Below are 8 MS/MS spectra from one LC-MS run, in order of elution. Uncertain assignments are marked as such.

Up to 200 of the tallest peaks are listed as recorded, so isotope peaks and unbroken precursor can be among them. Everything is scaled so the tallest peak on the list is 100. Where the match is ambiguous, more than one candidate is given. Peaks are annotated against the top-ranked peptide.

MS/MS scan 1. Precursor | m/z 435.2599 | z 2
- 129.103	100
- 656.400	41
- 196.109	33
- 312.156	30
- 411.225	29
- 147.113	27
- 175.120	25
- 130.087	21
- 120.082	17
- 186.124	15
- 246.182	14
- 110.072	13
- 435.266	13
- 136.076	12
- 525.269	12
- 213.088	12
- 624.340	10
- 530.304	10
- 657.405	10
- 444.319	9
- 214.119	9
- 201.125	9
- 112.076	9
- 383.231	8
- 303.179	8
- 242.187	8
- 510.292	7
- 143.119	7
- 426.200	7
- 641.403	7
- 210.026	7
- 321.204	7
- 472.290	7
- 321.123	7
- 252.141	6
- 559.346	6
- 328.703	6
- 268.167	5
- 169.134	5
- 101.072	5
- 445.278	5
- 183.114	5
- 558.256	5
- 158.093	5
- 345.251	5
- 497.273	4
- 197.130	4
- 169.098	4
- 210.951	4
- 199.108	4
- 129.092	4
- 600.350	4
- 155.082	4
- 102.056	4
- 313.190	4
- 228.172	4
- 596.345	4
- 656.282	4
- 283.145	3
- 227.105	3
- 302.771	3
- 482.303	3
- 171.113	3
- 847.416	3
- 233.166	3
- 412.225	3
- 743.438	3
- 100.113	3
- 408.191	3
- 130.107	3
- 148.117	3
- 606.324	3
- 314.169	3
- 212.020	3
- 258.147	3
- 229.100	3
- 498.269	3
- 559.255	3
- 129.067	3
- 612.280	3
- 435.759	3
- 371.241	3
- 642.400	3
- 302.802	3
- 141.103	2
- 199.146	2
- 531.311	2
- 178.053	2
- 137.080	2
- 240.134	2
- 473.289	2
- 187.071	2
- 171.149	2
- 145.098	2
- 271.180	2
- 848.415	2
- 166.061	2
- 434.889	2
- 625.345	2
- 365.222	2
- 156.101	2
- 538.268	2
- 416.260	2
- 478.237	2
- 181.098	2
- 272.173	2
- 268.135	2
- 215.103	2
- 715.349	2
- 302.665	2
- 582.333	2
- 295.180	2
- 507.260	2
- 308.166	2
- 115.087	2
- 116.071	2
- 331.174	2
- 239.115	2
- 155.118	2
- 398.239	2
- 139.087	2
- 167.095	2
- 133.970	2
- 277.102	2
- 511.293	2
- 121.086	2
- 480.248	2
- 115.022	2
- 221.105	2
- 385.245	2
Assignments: 147.113 -> y1 +K, 246.182 -> y2 +V, 345.251 -> y3 +V, 444.319 -> y4 +V, 559.346 -> y5 +D, 656.400 -> y6 +P, 328.703 -> y6^2, 214.119 -> b2 +[Formyl]-GK, 426.200 -> b4 +PD, 525.269 -> b5 +V, 624.340 -> b6 +V, 129.103 -> y1-H2O, 130.087 -> y1-NH3, 228.172 -> y2-H2O, 196.109 -> b2-H2O, 408.191 -> b4-H2O, 507.260 -> b5-H2O, 606.324 -> b6-H2O, 186.124 -> a2, 497.273 -> a5, 596.345 -> a6, 312.156 -> internal-PDV, 314.169 -> internal-DVV, 411.225 -> internal-PDVV, 510.292 -> internal-PDVVV, 130.107 -> y1-H2O isotope, 148.117 -> y1 isotope, 412.225 -> internal-PDVV isotope, 511.293 -> internal-PDVVV isotope, 625.345 -> b6 isotope, 657.405 -> y6 isotope
Leading candidate: [Formyl]-GKPDVVVK
Match confidence: 85%
Mods: formylation on the N-terminus
Bonds covered: 6 of 7
Observed mass: 868.505 Da

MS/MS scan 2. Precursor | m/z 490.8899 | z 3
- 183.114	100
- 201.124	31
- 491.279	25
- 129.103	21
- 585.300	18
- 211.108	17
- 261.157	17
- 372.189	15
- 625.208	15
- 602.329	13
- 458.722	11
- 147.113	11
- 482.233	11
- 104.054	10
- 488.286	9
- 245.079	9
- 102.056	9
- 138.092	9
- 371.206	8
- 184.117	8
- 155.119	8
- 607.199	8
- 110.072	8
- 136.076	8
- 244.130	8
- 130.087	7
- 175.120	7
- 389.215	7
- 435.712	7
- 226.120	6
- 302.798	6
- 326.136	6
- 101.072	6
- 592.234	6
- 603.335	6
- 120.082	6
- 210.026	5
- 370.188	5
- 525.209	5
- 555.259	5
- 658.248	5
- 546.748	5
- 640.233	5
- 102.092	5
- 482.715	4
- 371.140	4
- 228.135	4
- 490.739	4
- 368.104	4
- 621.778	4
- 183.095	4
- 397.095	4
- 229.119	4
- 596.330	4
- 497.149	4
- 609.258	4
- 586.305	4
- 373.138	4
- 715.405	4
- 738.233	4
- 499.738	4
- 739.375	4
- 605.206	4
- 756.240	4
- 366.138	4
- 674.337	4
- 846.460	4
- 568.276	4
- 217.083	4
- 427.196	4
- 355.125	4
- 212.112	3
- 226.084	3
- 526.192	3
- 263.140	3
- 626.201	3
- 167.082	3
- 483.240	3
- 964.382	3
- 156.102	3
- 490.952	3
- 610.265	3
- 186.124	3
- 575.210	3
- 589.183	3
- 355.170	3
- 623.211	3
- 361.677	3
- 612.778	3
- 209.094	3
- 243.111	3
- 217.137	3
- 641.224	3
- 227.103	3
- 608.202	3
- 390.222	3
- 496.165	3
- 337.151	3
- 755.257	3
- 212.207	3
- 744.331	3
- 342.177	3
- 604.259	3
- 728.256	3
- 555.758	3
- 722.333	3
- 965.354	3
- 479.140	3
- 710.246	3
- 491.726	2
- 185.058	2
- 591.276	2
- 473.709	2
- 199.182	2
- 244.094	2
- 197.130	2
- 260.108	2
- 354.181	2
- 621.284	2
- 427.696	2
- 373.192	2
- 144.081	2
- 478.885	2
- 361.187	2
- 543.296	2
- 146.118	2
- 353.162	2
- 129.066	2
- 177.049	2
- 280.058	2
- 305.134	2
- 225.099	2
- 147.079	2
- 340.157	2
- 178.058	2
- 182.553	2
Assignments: 147.113 -> y1 +K, 261.157 -> y2 +N, 389.215 -> y3 +Q, 488.286 -> y4 +V, 602.329 -> y5 +N, 715.405 -> y6 +L, 846.460 -> y7 +M, 621.778 -> y10^2 +D[Cation:Al]EQ, 229.119 -> b2 +EV, 368.104 -> b3 +D[Cation:Al], 497.149 -> b4 +E, 625.208 -> b5 +Q, 756.240 -> b6 +M, 129.103 -> y1-H2O, 130.087 -> y1-NH3, 244.130 -> y2-NH3, 371.206 -> y3-H2O, 372.189 -> y3-NH3, 585.300 -> y5-NH3, 612.778 -> y10-H2O^2, 211.108 -> b2-H2O, 479.140 -> b4-H2O, 607.199 -> b5-H2O, 738.233 -> b6-H2O, 965.354 -> b8-H2O, 102.056 -> a1, 201.124 -> a2, 728.256 -> a6, 342.177 -> internal-NVQ, 373.192 -> internal-QML, 397.095 -> internal-D[Cation:Al]EQ, 496.165 -> internal-VD[Cation:Al]EQ, 101.072 -> immonium Q, 104.054 -> immonium M, 212.112 -> b2-H2O isotope, 390.222 -> y3 isotope, 586.305 -> y5-NH3 isotope, 603.335 -> y5 isotope, 608.202 -> b5-H2O isotope
Leading candidate: EVDEQMLNVQNK + an aluminium ion in place of three protons (+23.958 Da) (site open)
Match confidence: 90%
Observed mass: 1469.648 Da

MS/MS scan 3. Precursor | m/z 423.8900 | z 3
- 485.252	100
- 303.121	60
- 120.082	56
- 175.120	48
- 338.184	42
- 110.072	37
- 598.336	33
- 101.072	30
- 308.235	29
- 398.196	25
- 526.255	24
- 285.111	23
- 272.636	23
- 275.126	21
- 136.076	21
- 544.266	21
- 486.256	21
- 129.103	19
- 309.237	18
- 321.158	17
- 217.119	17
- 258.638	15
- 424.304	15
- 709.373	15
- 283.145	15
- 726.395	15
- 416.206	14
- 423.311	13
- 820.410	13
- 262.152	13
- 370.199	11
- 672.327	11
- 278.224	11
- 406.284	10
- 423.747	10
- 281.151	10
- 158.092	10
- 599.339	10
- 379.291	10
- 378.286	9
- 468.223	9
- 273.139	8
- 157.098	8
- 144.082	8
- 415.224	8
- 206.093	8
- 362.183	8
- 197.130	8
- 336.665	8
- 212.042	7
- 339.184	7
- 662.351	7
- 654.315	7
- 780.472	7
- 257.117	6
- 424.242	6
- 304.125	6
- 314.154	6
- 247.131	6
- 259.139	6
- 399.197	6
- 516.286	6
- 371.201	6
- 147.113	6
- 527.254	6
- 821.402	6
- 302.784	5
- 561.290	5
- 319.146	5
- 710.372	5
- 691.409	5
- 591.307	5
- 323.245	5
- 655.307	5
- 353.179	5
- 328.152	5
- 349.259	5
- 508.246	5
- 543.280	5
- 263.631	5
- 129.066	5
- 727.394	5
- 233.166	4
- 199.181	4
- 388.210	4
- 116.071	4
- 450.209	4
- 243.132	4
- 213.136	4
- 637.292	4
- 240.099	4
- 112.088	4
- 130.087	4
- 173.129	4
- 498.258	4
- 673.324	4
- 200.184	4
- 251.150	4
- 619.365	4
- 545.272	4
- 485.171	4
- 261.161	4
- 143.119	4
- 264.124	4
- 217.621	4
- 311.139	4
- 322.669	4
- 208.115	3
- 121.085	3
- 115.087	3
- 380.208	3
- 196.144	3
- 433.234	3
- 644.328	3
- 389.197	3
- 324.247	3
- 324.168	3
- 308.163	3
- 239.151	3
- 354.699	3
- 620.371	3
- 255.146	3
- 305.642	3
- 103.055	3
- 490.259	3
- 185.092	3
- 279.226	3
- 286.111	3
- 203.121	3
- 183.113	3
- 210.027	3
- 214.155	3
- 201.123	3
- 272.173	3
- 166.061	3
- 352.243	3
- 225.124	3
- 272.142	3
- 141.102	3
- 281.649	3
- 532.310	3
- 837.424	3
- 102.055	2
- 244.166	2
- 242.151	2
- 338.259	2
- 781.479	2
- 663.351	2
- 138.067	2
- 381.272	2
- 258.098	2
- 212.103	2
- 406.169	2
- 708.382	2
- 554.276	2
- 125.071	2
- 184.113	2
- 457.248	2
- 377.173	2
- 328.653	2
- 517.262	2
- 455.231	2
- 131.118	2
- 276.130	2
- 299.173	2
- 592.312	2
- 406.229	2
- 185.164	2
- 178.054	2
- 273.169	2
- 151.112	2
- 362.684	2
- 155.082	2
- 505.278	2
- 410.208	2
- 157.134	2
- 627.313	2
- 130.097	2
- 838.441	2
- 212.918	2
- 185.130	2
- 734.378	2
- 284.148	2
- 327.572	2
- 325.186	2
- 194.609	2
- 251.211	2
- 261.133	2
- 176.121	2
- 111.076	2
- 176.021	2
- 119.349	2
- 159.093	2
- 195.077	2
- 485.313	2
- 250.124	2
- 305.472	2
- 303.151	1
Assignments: 175.120 -> y1 +R, 338.184 -> y2 +Y, 485.252 -> y3 +F, 243.132 -> y3^2, 598.336 -> y4 +L, 726.395 -> y5 +Q, 166.061 -> b1 +[Formyl]-H, 303.121 -> b2 +H, 416.206 -> b3 +L, 544.266 -> b4 +Q, 272.636 -> b4^2, 672.327 -> b5 +Q, 336.665 -> b5^2, 158.092 -> y1-NH3, 321.158 -> y2-NH3, 468.223 -> y3-NH3, 709.373 -> y5-NH3, 837.424 -> y6-NH3, 285.111 -> b2-H2O, 398.196 -> b3-H2O, 526.255 -> b4-H2O, 263.631 -> b4-H2O^2, 264.124 -> b4-NH3^2, 654.315 -> b5-H2O, 328.152 -> b5-NH3^2, 138.067 -> a1, 275.126 -> a2, 388.210 -> a3, 644.328 -> a5, 214.155 -> internal-LQ-CO, 233.166 -> internal-LF-CO, 242.151 -> internal-LQ, 251.150 -> internal-HL, 261.161 -> internal-LF, 283.145 -> internal-FY-CO, 311.139 -> internal-FY, 101.072 -> immonium Q, 110.072 -> immonium H, 112.088 -> immonium R-NH3, 120.082 -> immonium F, 136.076 -> immonium Y, 111.076 -> immonium H isotope, 121.085 -> immonium F isotope, 176.121 -> y1 isotope, 273.139 -> b4^2 isotope, 276.130 -> a2 isotope, 284.148 -> internal-FY-CO isotope, 286.111 -> b2-H2O isotope, 304.125 -> b2 isotope, 328.653 -> b5-NH3^2 isotope, 339.184 -> y2 isotope, 399.197 -> b3-H2O isotope, 486.256 -> y3 isotope, 527.254 -> b4-H2O isotope, 545.272 -> b4 isotope, 599.339 -> y4 isotope, 710.372 -> y5-NH3 isotope, 727.394 -> y5 isotope
Leading candidate: [Formyl]-HHLQQLFYR
Match confidence: 90%
Mods: formylation on the N-terminus
Bonds covered: 8 of 8
Observed mass: 1268.648 Da

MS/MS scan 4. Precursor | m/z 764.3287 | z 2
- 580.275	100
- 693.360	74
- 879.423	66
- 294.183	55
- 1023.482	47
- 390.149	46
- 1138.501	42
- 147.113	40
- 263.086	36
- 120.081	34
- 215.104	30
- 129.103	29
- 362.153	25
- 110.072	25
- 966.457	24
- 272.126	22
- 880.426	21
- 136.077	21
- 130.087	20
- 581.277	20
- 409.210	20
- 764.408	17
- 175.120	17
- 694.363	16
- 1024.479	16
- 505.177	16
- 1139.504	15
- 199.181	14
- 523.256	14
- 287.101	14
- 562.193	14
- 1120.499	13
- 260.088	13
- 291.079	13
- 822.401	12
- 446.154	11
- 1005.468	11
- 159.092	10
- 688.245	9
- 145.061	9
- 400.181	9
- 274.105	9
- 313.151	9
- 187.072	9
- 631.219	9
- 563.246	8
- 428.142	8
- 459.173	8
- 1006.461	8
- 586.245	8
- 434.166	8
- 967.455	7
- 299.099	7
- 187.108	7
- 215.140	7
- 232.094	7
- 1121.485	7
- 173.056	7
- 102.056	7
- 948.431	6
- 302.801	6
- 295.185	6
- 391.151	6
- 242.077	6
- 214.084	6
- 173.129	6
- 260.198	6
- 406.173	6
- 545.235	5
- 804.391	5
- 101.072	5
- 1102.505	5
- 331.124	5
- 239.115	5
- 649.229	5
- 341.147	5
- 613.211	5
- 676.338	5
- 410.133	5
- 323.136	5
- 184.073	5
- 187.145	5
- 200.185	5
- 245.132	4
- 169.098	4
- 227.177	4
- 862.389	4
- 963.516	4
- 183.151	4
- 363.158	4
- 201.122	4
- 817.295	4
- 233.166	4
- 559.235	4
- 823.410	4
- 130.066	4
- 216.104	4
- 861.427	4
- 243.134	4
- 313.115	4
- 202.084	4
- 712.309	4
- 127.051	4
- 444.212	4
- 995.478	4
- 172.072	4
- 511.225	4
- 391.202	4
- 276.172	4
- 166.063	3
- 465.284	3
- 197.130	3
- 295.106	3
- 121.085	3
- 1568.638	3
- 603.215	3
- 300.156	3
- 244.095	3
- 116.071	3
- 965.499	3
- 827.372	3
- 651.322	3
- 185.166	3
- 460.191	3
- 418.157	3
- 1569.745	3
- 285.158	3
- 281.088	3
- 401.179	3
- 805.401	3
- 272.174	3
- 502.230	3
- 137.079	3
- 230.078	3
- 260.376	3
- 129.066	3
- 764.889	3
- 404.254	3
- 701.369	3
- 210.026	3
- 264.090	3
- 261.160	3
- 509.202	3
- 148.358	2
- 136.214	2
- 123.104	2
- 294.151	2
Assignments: 147.113 -> y1 +K, 294.183 -> y2 +F, 409.210 -> y3 +D, 523.256 -> y4 +N, 580.275 -> y5 +G, 693.360 -> y6 +I, 822.401 -> y7 +E, 879.423 -> y8 +G, 966.457 -> y9 +S, 1023.482 -> y10 +G, 1138.501 -> y11 +D, 291.079 -> b2 +C[Pyro-carbamidomethyl]F, 390.149 -> b3 +V, 505.177 -> b4 +D, 562.193 -> b5 +G, 649.229 -> b6 +S, 129.103 -> y1-H2O, 130.087 -> y1-NH3, 276.172 -> y2-H2O, 391.202 -> y3-H2O, 563.246 -> y5-NH3, 676.338 -> y6-NH3, 804.391 -> y7-H2O, 862.389 -> y8-NH3, 1005.468 -> y10-H2O, 1120.499 -> y11-H2O, 1121.485 -> y11-NH3, 631.219 -> b6-H2O, 688.245 -> b7-H2O, 263.086 -> a2, 362.153 -> a3, 127.051 -> internal-GS-H2O, 145.061 -> internal-GS, 172.072 -> internal-GN, 173.056 -> internal-DG, 184.073 -> internal-GSG-H2O, 187.072 -> internal-GE, 187.108 -> internal-VD-CO, 202.084 -> internal-GSG, 215.104 -> internal-VD, 215.140 -> internal-EI-CO, 230.078 -> internal-ND, 242.077 -> internal-DGS-H2O, 243.134 -> internal-EI, 260.088 -> internal-DGS, 272.126 -> internal-VDG, 274.105 -> internal-SGE, 285.158 -> internal-IGN, 287.101 -> internal-GND, 300.156 -> internal-GEI, 331.124 -> internal-GSGE, 400.181 -> internal-IGND, 434.166 -> internal-GNDF, 102.056 -> immonium E, 120.081 -> immonium F, 121.085 -> immonium F isotope, 264.090 -> a2 isotope, 295.185 -> y2 isotope, 363.158 -> a3 isotope, 391.151 -> b3 isotope, 581.277 -> y5 isotope, 694.363 -> y6 isotope, 805.401 -> y7-H2O isotope, 823.410 -> y7 isotope, 880.426 -> y8 isotope, 967.455 -> y9 isotope, 1024.479 -> y10 isotope, 1139.504 -> y11 isotope
Leading candidate: C[Pyro-carbamidomethyl]FVDGSGEIGNDFK
Match confidence: 75%
Observed mass: 1526.643 Da

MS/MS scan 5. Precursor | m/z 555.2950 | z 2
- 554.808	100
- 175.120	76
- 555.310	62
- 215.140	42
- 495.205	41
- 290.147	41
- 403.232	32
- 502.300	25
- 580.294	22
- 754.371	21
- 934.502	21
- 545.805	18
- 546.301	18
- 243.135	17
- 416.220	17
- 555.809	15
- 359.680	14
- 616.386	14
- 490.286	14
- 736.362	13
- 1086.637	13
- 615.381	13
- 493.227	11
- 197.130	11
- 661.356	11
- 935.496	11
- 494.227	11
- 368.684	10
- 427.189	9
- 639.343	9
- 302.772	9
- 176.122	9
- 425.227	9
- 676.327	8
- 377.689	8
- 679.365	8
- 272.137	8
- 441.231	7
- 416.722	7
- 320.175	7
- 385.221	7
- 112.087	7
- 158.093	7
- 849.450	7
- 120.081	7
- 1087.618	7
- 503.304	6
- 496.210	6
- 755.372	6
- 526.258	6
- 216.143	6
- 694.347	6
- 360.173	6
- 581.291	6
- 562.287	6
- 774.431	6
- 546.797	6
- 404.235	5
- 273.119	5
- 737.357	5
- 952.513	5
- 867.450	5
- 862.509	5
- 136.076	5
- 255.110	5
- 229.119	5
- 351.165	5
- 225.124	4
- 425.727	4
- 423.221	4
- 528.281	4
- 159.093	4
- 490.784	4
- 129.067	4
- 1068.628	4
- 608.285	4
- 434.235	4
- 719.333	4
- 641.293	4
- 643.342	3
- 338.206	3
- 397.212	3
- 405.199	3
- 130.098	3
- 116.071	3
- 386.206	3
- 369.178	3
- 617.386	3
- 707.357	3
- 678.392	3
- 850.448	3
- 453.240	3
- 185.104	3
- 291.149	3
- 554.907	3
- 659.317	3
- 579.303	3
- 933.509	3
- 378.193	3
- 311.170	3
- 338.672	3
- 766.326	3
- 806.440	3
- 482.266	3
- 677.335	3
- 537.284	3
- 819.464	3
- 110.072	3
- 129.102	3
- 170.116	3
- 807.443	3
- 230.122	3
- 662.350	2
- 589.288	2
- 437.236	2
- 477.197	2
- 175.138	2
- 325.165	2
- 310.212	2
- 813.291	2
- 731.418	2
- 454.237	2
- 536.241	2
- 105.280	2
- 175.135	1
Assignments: 175.120 -> y1 +R, 290.147 -> y2 +D, 403.232 -> y3 +L, 502.300 -> y4 +V, 615.381 -> y5 +L, 754.371 -> y6 +D[Cation:Al], 377.689 -> y6^2, 867.450 -> y7 +I, 434.235 -> y7^2, 243.135 -> b2 +EI, 495.205 -> b4 +ID[Cation:Al], 608.285 -> b5 +L, 707.357 -> b6 +V, 158.093 -> y1-NH3, 272.137 -> y2-H2O, 273.119 -> y2-NH3, 385.221 -> y3-H2O, 386.206 -> y3-NH3, 736.362 -> y6-H2O, 368.684 -> y6-H2O^2, 369.178 -> y6-NH3^2, 849.450 -> y7-H2O, 425.227 -> y7-H2O^2, 225.124 -> b2-H2O, 338.206 -> b3-H2O, 477.197 -> b4-H2O, 215.140 -> a2, 580.294 -> a5, 679.365 -> a6, 229.119 -> internal-LD, 112.087 -> immonium R-NH3, 176.122 -> y1 isotope, 216.143 -> a2 isotope, 291.149 -> y2 isotope, 378.193 -> y6^2 isotope, 404.235 -> y3 isotope, 425.727 -> y7-H2O^2 isotope, 496.210 -> b4 isotope, 503.304 -> y4 isotope, 755.372 -> y6 isotope, 850.448 -> y7-H2O isotope
Leading candidate: EIIDLVLDR + an aluminium ion in place of three protons (+23.958 Da) (site open)
Match confidence: 90%
Observed mass: 1108.575 Da

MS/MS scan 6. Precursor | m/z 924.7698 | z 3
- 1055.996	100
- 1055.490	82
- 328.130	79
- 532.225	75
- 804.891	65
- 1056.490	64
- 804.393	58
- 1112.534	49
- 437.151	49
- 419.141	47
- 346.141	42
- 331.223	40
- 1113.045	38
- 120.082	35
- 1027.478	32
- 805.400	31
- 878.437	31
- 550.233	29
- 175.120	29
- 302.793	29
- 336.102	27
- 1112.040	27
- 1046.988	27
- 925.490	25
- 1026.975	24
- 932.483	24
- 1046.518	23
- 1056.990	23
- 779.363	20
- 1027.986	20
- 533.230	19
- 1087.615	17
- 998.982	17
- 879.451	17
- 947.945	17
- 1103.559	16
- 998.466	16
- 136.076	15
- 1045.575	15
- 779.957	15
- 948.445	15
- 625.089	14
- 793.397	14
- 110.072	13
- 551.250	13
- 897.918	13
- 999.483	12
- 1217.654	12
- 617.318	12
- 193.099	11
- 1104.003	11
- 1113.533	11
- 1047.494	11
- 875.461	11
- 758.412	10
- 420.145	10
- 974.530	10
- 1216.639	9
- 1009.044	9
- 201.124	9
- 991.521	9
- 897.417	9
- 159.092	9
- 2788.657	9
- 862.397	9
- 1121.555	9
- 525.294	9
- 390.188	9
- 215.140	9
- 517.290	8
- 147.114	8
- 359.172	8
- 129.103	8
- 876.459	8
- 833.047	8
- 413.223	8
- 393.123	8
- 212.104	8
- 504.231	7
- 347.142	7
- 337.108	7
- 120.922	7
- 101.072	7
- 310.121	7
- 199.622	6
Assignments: 175.120 -> y1 +R, 331.223 -> y2 +R, 517.290 -> y4 +AD, 793.397 -> y6 +FE, 804.393 -> y13^2, 897.417 -> y15^2 +AD, 947.945 -> y16^2 +T, 998.466 -> y17^2 +T, 1026.975 -> y18^2 +G, 1055.490 -> y19^2 +G, 1112.040 -> y20^2 +L, 336.102 -> b2 +[Formyl]-FC[Carbamidomethyl], 437.151 -> b3 +T, 550.233 -> b4 +L, 1046.988 -> y19-NH3^2, 419.141 -> b3-H2O, 532.225 -> b4-H2O, 215.140 -> internal-TL, 120.082 -> immonium F, 337.108 -> b2 isotope, 420.145 -> b3-H2O isotope, 533.230 -> b4-H2O isotope, 804.891 -> y13^2 isotope, 805.400 -> y13^2 2nd isotope, 897.918 -> y15^2 isotope, 948.445 -> y16^2 isotope, 1027.478 -> y18^2 isotope, 1027.986 -> y18^2 2nd isotope, 1047.494 -> y19-NH3^2 isotope, 1055.996 -> y19^2 isotope, 1056.490 -> y19^2 2nd isotope, 1056.990 -> y19^2 3rd isotope, 1112.534 -> y20^2 isotope, 1113.045 -> y20^2 2nd isotope
Leading candidate: [Formyl]-FC[Carbamidomethyl]TLLGGTTADAMC[Carbamidomethyl]PILEFEADRR
Match confidence: 90%
Mods: formylation on the N-terminus, carbamidomethylation on C2 and carbamidomethylation on C14
Bonds covered: 13 of 23
Observed mass: 2771.288 Da

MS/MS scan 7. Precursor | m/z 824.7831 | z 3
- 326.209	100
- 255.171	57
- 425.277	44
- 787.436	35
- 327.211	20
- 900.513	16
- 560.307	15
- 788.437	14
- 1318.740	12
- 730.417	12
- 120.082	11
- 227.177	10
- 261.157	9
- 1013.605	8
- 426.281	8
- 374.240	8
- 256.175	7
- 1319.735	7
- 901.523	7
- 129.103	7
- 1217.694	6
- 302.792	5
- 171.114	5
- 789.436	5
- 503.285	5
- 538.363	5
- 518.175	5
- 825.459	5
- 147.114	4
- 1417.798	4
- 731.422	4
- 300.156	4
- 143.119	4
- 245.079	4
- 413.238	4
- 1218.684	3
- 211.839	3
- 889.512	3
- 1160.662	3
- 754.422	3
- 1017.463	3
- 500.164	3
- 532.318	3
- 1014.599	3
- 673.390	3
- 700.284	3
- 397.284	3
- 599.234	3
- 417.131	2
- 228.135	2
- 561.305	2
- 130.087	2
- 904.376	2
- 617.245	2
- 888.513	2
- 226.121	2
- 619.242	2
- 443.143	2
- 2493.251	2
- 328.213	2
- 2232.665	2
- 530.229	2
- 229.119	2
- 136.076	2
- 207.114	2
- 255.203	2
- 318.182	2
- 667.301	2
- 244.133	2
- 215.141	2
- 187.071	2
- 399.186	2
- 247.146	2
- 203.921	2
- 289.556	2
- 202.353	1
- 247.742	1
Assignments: 147.114 -> y1 +K, 261.157 -> y2 +N, 374.240 -> y3 +L, 503.285 -> y4 +E, 560.307 -> y5 +G, 673.390 -> y6 +I, 730.417 -> y7 +G, 787.436 -> y8 +G, 900.513 -> y9 +L, 1013.605 -> y10 +L, 1160.662 -> y11 +F, 1217.694 -> y12 +G, 1318.740 -> y13 +T, 1417.798 -> y14 +V, 255.171 -> b2 +[Formyl]-LI, 326.209 -> b3 +A, 425.277 -> b4 +V, 538.363 -> b5 +I, 129.103 -> y1-H2O, 130.087 -> y1-NH3, 244.133 -> y2-NH3, 227.177 -> a2, 397.284 -> a4, 143.119 -> internal-AV-CO, 171.114 -> internal-AV, 187.071 -> internal-GE, 228.135 -> internal-LN, 245.079 -> internal-DE, 300.156 -> internal-IGE, 318.182 -> internal-GFL, 413.238 -> internal-IGEL, 120.082 -> immonium F, 256.175 -> b2 isotope, 327.211 -> b3 isotope, 328.213 -> b3 2nd isotope, 426.281 -> b4 isotope, 561.305 -> y5 isotope, 731.422 -> y7 isotope, 788.437 -> y8 isotope, 789.436 -> y8 2nd isotope, 901.523 -> y9 isotope, 1014.599 -> y10 isotope, 1319.735 -> y13 isotope
Leading candidate: [Formyl]-LIAVIGDEDTVTGFLLGGIGELNK
Match confidence: 90%
Mods: formylation on the N-terminus
Bonds covered: 18 of 23
Observed mass: 2471.327 Da

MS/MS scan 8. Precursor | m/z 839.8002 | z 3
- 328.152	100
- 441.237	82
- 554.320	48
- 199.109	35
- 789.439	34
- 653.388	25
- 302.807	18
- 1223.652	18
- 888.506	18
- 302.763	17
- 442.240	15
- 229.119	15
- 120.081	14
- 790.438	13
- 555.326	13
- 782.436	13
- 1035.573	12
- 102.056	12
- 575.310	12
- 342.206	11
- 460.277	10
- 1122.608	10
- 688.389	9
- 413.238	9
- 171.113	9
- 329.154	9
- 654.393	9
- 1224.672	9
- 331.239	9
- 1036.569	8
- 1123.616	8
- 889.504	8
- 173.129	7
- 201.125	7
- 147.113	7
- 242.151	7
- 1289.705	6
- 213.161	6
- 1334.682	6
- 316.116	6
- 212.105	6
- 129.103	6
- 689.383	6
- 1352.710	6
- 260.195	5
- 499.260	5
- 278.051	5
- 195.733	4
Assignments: 147.113 -> y1 +K, 260.195 -> y2 +I, 331.239 -> y3 +A, 460.277 -> y4 +E, 575.310 -> y5 +D, 688.389 -> y6 +L, 789.439 -> y7 +T, 888.506 -> y8 +V, 1035.573 -> y9 +F, 1122.608 -> y10 +S, 1223.652 -> y11 +T, 199.109 -> b2 +[Formyl]-AV, 328.152 -> b3 +E, 441.237 -> b4 +L, 554.320 -> b5 +L, 653.388 -> b6 +V, 782.436 -> b7 +E, 129.103 -> y1-H2O, 1334.682 -> y12-NH3, 171.113 -> a2, 413.238 -> a4, 173.129 -> internal-SL-CO, 201.125 -> internal-SL, 213.161 -> internal-LV, 229.119 -> internal-VE, 242.151 -> internal-LQ, 316.116 -> internal-DEA, 342.206 -> internal-VEL, 102.056 -> immonium E, 120.081 -> immonium F, 329.154 -> b3 isotope, 442.240 -> b4 isotope, 555.326 -> b5 isotope, 654.393 -> b6 isotope, 790.438 -> y7 isotope, 889.504 -> y8 isotope, 1036.569 -> y9 isotope, 1123.616 -> y10 isotope
Leading candidate: [Formyl]-AVELLVELASLQTSFVTLDEAIK
Match confidence: 90%
Mods: formylation on the N-terminus
Bonds covered: 17 of 22
Observed mass: 2516.379 Da

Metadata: The study's record names Mus musculus and Rattus norvegicus. For digestion, trypsin was used. Peptide fragmentation: HCD.